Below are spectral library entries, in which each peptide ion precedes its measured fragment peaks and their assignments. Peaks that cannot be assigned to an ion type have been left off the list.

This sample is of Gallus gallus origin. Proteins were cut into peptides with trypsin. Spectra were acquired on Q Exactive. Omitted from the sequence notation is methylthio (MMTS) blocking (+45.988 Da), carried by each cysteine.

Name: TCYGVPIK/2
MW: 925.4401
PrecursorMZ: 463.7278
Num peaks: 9
136.076 524 imm(Y)
147.111 483 y1
223.057 626 a2
357.250 999 y3
370.091 48 internal CYG
456.320 53 y4
513.339 158 y5
676.403 361 y6
825.400 64 y7
Estimated confidence: 99%

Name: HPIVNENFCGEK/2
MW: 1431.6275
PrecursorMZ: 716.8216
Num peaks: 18
102.056 151 imm(E)
110.072 999 imm(H)
120.081 164 imm(F)
130.084 193 y1-17
147.111 378 y1
235.120 327 b2
330.194 163 b3-18
333.178 81 y3
482.175 84 y4
629.252 70 y5
648.286 80 y11^2
707.814 423 precursor-18^2
786.389 83 b7-18
986.366 105 y8
1085.439 196 y9
1198.525 106 y10
1268.510 55 b11-18
1295.575 163 y11
Estimated confidence: 99%

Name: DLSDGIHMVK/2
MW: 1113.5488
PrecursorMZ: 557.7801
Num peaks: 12
110.072 358 imm(H)
129.102 405 y1-18
130.086 271 y1-17
147.113 471 y1
201.124 999 a2
229.119 178 b2
308.171 101 internal GIH
377.221 73 y3
514.280 87 y4
684.385 135 y6
799.410 116 y7
886.445 272 y8
Estimated confidence: 99%

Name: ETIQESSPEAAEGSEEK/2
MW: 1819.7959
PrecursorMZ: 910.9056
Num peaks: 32
101.071 165 imm(Q)
129.103 177 y1-18
147.113 78 y1
185.092 77 internal SP
201.087 47 internal EA
203.104 78 a2
213.088 290 b2-18
227.103 54 internal PE
231.097 214 b2
242.149 265 internal IQ
276.156 42 y2
326.169 310 b3-18
343.196 132 internal TIQ
345.138 56 internal QES
369.176 61 internal PEAA
371.194 156 internal IQE
387.192 43 y3-18
454.222 185 b4-18
472.242 66 b4
492.227 50 y4
498.216 64 internal PEAAE
549.253 328 y5
583.273 67 b5-18
678.290 186 y6
730.310 229 y14-18^2
749.331 210 y7
820.370 206 y8
1046.464 999 y10
1133.491 345 y11
1220.524 660 y12
1331.543 102 y13-18
1349.566 467 y13
Estimated confidence: 99%